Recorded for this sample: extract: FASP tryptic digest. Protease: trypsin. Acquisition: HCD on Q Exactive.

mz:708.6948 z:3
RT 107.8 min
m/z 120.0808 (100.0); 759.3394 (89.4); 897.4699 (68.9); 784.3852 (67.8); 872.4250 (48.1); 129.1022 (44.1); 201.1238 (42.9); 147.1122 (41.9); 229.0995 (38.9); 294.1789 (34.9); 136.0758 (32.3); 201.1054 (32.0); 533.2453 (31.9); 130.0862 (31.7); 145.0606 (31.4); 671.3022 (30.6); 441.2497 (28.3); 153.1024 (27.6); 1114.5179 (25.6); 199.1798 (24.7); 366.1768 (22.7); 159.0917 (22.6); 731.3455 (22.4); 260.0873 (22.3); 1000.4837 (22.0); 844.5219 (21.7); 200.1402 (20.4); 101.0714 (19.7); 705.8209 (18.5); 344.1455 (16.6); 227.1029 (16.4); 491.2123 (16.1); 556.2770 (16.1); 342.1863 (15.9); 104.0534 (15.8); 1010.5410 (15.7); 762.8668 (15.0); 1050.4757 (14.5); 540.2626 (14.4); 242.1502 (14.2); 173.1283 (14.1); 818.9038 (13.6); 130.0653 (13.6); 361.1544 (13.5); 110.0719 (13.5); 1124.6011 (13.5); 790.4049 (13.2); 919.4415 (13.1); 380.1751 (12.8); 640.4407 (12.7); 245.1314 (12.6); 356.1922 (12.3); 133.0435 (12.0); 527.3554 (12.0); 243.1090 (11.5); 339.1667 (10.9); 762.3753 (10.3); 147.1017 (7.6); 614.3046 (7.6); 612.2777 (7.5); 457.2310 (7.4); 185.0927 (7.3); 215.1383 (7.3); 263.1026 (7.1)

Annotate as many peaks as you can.
Q immonium 101.07 | F immonium 120.08 | y1-H2O 129.10 | y1-NH3 130.09 | y1 147.11 | internal PE 227.10 | internal LQ 242.15 | internal QN 243.11 | b2 263.10 | y2 294.18 | internal LDD 344.15 | internal LQN 356.19 | b6^2 380.18 | y3 441.25 | internal LLDD 457.23 | internal LDDF 491.21 | b4 533.25 | y4 556.28 | b10^2 614.30 | y5 671.30 | a6 731.35 | b6 759.34 | y6 784.39 | b7 872.43 | y7 897.47 | b8 1000.48 | y8 1010.54 | b9 1114.52 | y9 1124.60

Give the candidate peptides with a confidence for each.
FDRNPELQNLLLDDFFK, almost certain